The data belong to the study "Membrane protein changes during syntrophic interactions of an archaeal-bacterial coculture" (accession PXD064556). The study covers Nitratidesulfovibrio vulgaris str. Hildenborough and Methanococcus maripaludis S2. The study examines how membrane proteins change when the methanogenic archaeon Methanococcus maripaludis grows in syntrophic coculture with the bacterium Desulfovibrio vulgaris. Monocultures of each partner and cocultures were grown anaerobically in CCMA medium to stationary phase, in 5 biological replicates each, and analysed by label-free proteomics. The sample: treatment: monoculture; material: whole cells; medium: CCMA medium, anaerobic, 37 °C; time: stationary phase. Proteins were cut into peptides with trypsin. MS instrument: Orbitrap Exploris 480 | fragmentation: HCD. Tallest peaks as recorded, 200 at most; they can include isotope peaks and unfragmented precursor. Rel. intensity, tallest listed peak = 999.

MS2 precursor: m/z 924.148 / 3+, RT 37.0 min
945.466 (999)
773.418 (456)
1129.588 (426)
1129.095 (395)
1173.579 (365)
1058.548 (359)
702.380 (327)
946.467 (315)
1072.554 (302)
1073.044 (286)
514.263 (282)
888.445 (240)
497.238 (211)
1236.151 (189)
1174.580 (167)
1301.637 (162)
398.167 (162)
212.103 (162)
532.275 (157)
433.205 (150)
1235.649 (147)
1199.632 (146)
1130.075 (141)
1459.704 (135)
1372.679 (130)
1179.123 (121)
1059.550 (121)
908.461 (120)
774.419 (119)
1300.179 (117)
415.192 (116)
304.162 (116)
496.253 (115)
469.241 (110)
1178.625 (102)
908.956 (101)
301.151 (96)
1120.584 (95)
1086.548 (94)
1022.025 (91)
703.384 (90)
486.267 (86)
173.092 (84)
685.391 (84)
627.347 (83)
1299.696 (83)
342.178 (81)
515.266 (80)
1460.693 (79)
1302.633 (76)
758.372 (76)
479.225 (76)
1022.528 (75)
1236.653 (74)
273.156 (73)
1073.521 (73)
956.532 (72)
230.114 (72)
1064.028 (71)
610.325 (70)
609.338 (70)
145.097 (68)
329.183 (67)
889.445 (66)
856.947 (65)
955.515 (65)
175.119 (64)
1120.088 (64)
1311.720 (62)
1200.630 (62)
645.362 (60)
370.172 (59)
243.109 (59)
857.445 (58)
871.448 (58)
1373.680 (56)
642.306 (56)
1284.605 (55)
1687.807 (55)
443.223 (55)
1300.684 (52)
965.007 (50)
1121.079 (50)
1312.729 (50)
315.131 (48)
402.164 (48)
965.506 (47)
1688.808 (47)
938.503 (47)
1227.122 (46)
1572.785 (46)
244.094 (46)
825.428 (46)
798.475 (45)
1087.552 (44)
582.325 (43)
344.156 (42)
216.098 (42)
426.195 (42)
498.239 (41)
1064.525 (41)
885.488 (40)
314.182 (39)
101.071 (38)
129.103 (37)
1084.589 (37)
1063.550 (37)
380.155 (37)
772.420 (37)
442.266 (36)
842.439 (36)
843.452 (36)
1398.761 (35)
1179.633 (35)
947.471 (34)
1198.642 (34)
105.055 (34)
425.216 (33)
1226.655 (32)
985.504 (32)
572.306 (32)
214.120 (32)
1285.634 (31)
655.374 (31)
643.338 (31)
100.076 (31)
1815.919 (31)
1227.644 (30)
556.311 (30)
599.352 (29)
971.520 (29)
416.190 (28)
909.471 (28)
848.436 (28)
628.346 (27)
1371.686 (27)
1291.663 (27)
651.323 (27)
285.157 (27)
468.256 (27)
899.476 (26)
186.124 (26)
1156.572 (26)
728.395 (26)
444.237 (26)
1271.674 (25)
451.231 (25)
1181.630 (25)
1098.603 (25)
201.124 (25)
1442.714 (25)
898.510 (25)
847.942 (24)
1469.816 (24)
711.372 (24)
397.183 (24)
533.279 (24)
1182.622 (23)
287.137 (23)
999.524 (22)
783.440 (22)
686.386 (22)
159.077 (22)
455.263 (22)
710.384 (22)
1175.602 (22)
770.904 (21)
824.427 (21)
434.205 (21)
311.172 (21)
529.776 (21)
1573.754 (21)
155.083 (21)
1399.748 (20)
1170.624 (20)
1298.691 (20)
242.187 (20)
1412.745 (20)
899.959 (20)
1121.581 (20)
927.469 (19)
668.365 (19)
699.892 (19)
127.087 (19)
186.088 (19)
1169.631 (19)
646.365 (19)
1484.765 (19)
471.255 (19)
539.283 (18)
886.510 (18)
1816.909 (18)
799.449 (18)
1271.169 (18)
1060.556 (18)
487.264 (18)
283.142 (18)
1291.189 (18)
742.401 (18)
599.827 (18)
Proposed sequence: ATGANVITNIKDLSAQDLGDAGLVEER
ID confidence: secure, 99%
Modifications: none
Calculated monoisotopic mass: 2769.4145 Da
Intensity explained: 77%
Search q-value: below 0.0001
From protein: Thermosome subunit (HNP90_000344, A0A7J9PFB7)
Position in protein: 319-345
Protein's organism: Methanococcus maripaludis
Observed mass: 2769.422 Da
Stretches of unproven order: A1-T2
Fragment annotation: 175.119 (y(1)), 304.162 (y(2)), 433.205 (y(3)), 532.275 (y(4)), 645.362 (y(5)), 702.380 (y(6)), 773.418 (y(7)), 888.445 (y(8)), 945.466 (y(9)), 1058.548 (y(10)), 529.776 (y(10)++), 1173.579 (y(11)), 1301.637 (y(12)), 651.323 (y(12)++), 1372.679 (y(13)), 1459.704 (y(14)), 1572.785 (y(15)), 1687.807 (y(16)), 1815.919 (y(17)), 908.461 (y(17)++), 965.007 (y(18)++), 1022.025 (y(19)++), 1072.554 (y(20)++), 1129.095 (y(21)++), 1178.625 (y(22)++), 1235.649 (y(23)++), 1271.169 (y(24)++), 173.092 (b(2)), 230.114 (b(3)), 301.151 (b(4)), 415.192 (b(5)), 514.263 (b(6)), 627.347 (b(7)), 728.395 (b(8)), 842.439 (b(9)), 955.515 (b(10)), 1198.642 (b(12)), 599.827 (b(12)++), 1311.720 (b(13)), 1398.761 (b(14)), 699.892 (b(14)++), 856.947 (b(17)++), 1063.550 (b(22)++), 1120.088 (b(23)++), 287.137 (y(2)-NH3), 1284.605 (y(12)-NH3), 1064.028 (y(20)-NH3++), 1120.584 (y(21)-NH3++), 1227.122 (y(23)-NH3++), 155.083 (b(2)-H2O), 212.103 (b(3)-H2O), 283.142 (b(4)-H2O), 397.183 (b(5)-H2O), 398.167 (b(5)-NH3), 496.253 (b(6)-H2O), 497.238 (b(6)-NH3), 609.338 (b(7)-H2O), 610.325 (b(7)-NH3), 710.384 (b(8)-H2O), 711.372 (b(8)-NH3), 824.427 (b(9)-H2O), 938.503 (b(10)-NH3), 1181.630 (b(12)-NH3), 847.942 (b(17)-H2O++), 848.436 (b(17)-NH3++), 145.097 (a(2)), 273.156 (a(4)), 486.267 (a(6)), 599.352 (a(7)), 159.077 (TG internal), 186.088 (AN internal), 186.124 (NV-CO internal), 201.124 (LS internal), 214.120 (NV internal), 216.098 (TN internal), 242.187 (IK internal), 243.109 (GAN internal), 244.094 (QD internal), 285.157 (ANV internal), 311.172 (ITN-H2O internal), 315.131 (AQD internal), 329.183 (ITN internal), 342.178 (GANV internal), 344.156 (TGAN internal), 402.164 (SAQD internal), 442.266 (ITNI internal), 471.255 (NIKD internal), 101.071 (imm(Q)), 434.205 (y(3) isotope), 498.239 (b(6)-NH3 isotope), 515.266 (b(6) isotope), 533.279 (y(4) isotope), 628.346 (b(7) isotope), 646.365 (y(5) isotope), 703.384 (y(6) isotope), 774.419 (y(7) isotope), 857.445 (b(17)++ isotope), 889.445 (y(8) isotope), 908.956 (y(17)++ isotope), 946.467 (y(9) isotope), 947.471 (y(9) 2nd isotope), 965.506 (y(18)++ isotope), 1022.528 (y(19)++ isotope), 1059.550 (y(10) isotope), 1060.556 (y(10) 2nd isotope), 1064.525 (y(20)-NH3++ isotope), 1121.079 (y(21)-NH3++ isotope), 1121.581 (y(21)-NH3++ 2nd isotope), 1129.588 (y(21)++ isotope), 1174.580 (y(11) isotope), 1179.123 (y(22)++ isotope), 1179.633 (y(22)++ 2nd isotope), 1236.151 (y(23)++ isotope), 1236.653 (y(23)++ 2nd isotope), 1271.674 (y(24)++ isotope), 1302.633 (y(12) isotope), 1312.729 (b(13) isotope), 1373.680 (y(13) isotope), 1688.808 (y(16) isotope), 1816.909 (y(17) isotope)